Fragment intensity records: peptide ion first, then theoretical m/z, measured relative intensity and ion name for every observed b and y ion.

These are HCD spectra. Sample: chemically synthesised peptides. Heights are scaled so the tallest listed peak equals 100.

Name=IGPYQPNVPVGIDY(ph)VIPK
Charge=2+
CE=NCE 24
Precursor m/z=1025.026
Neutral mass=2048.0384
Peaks
244.166	59.0 (y2)
357.250	9.0 (y3)
431.229	6.0 (b4)
559.287	59.0 (b5)
656.340	1.0 (b6)
699.348	8.0 (y5)
745.886	5.0 (y13++)
770.383	5.0 (b7)
809.916	11.0 (y14++)
814.375	5.0 (y6)
869.452	55.0 (b8)
939.974	43.0 (y16++)
968.484	13.0 (y17++)
984.480	12.0 (y8)
1065.573	10.0 (b10)
1180.601	80.0 (y10)
1235.678	5.0 (b12)
1279.670	5.0 (y11)
1350.705	3.0 (b13)
1393.713	2.0 (y12)
1490.766	100.0 (y13)
1692.803	4.0 (b15)
1805.887	19.0 (b16)

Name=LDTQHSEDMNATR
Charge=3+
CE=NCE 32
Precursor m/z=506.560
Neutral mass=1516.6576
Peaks
175.119	18.0 (y1)
229.118	31.0 (b2)
276.167	14.0 (y2)
347.204	30.0 (y3)
406.183	1.0 (b7++)
461.247	53.0 (y4)
463.696	4.0 (b8++)
530.727	88.0 (y9++)
586.238	25.0 (b10++)
592.287	33.0 (y5)
594.757	3.0 (y10++)
595.283	5.0 (b5)
645.281	48.0 (y11++)
672.280	2.0 (b12++)
682.315	1.0 (b6)
702.794	100.0 (y12++)
707.314	27.0 (y6)
811.358	2.0 (b7)
836.357	22.0 (y7)
923.389	72.0 (y8)
926.385	19.0 (b8)
1057.426	2.0 (b9)
1060.448	39.0 (y9)
1171.468	2.0 (b10)
1188.506	2.0 (y10)

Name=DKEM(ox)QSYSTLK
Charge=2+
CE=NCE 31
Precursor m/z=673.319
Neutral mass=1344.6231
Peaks
147.113	78.0 (y1)
244.129	68.0 (b2)
260.197	50.0 (y2)
361.245	32.0 (y3)
373.172	66.0 (b3)
448.277	42.0 (y4)
520.207	19.0 (b4)
611.340	41.0 (y5)
615.805	68.0 (y10++)
648.266	6.0 (b5)
698.372	66.0 (y6)
735.298	15.0 (b6)
826.430	57.0 (y7)
898.361	18.0 (b7)
973.466	77.0 (y8)
985.393	7.0 (b8)
1086.441	29.0 (b9)
1102.509	100.0 (y9)
1199.525	12.0 (b10)

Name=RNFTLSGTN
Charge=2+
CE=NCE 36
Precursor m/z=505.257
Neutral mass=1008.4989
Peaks
133.061	100.0 (y1)
234.108	11.0 (y2)
260.137	2.0 (b4++)
271.151	4.0 (b2)
418.220	4.0 (b3)
519.267	20.0 (b4)
632.352	22.0 (b5)
719.383	16.0 (b6)
776.405	25.0 (b7)
877.453	10.0 (b8)

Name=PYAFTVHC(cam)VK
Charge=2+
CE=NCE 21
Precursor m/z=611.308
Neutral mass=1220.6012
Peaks
147.113	18.0 (y1)
261.123	72.0 (b2)
332.160	53.0 (b3)
406.212	18.0 (y3)
479.229	20.0 (b4)
481.250	17.0 (y8++)
543.271	44.0 (y4)
562.781	22.0 (y9++)
580.277	18.0 (b5)
642.339	22.0 (y5)
679.345	7.0 (b6)
743.387	52.0 (y6)
816.404	14.0 (b7)
890.455	53.0 (y7)
961.492	100.0 (y8)
1075.503	16.0 (b9)
1124.556	18.0 (y9)

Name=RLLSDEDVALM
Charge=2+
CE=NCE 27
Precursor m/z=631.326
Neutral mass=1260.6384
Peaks
150.058	16.0 (y1)
263.142	22.0 (y2)
334.180	2.0 (y3)
415.206	6.0 (b7++)
464.740	16.0 (b8++)
500.259	13.0 (b9++)
556.801	2.0 (b10++)
585.336	2.0 (b5)
829.405	33.0 (b7)
928.473	29.0 (b8)
999.511	100.0 (b9)
1112.595	19.0 (b10)

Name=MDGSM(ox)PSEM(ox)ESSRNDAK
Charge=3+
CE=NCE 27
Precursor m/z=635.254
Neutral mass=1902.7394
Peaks
147.113	4.0 (y1)
218.150	19.0 (y2)
247.075	12.0 (b2)
304.096	4.0 (b3)
391.128	5.0 (b4)
538.164	5.0 (b5)
683.799	100.0 (y12++)
757.317	20.0 (y13++)
786.292	2.0 (b14++)
800.833	6.0 (y14++)
829.343	45.0 (y15++)
843.806	4.0 (b15++)
886.857	40.0 (y16++)

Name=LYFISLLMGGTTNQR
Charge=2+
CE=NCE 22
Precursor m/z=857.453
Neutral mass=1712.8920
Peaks
175.119	4.2 (y1)
277.155	12.5 (b2)
417.220	8.3 (y3)
424.223	33.3 (b3)
518.268	8.3 (y4)
537.307	12.5 (b4)
619.316	8.3 (y5)
676.337	33.3 (y6)
733.359	100.0 (y7)
737.423	29.2 (b6)
850.507	29.2 (b7)
864.399	79.2 (y8)
977.483	41.7 (y9)
981.548	25.0 (b8)
1038.569	8.3 (b9)
1090.567	16.7 (y10)
1177.599	29.2 (y11)

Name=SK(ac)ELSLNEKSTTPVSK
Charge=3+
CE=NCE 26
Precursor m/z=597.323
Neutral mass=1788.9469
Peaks
147.113	1.0 (y1)
234.145	4.0 (y2)
258.145	23.0 (b2)
387.187	11.0 (b3)
424.248	1.0 (y8++)
430.266	5.0 (y4)
500.271	2.0 (b4)
545.791	4.0 (y10++)
587.304	1.0 (b5)
602.333	5.0 (y11++)
632.361	1.0 (y6)
645.849	20.0 (y12++)
702.391	33.0 (y13++)
719.393	6.0 (y7)
766.912	100.0 (y14++)
847.488	2.0 (y8)
851.965	2.0 (y15++)
1090.574	2.0 (y10)